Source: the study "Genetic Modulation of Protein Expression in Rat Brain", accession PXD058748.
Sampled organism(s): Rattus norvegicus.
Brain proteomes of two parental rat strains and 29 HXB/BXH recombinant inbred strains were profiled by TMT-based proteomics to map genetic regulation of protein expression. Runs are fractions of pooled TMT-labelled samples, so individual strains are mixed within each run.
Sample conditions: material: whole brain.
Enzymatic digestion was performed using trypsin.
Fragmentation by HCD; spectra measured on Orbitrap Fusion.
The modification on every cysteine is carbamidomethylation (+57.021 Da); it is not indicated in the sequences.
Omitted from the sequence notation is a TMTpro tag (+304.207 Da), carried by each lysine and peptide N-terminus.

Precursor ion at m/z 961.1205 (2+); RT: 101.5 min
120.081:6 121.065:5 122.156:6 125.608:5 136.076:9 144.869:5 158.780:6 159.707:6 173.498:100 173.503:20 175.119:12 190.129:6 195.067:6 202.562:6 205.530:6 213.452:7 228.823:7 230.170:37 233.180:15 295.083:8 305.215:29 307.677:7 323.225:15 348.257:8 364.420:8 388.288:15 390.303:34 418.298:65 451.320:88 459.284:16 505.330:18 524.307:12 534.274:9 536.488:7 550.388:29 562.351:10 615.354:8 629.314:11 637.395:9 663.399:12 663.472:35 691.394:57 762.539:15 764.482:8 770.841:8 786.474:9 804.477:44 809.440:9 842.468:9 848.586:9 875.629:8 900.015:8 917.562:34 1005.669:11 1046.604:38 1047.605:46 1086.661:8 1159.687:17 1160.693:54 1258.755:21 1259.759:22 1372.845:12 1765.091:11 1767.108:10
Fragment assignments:
m/z 451.32: y_1
m/z 550.39: y_2
m/z 663.47: y_3
m/z 762.54: y_4
m/z 875.63: y_5
m/z 418.30: b_1
m/z 505.33: b_2
m/z 562.35: b_3
m/z 691.39: b_4
m/z 804.48: b_5
m/z 917.56: b_6
m/z 1046.60: b_7
m/z 1159.69: b_8
m/z 1258.76: b_9
m/z 786.47: b_5-H2O
m/z 390.30: a_1
m/z 663.40: a_4
m/z 305.22: intact tag
m/z 1047.61: b_7 isotope
m/z 1259.76: b_9 isotope
Interpretation: ISGEIIELVLVK - 0.90
Precursor error: +5.6 ppm | Intensity explained: 53% | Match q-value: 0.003 | Order taken from the database: none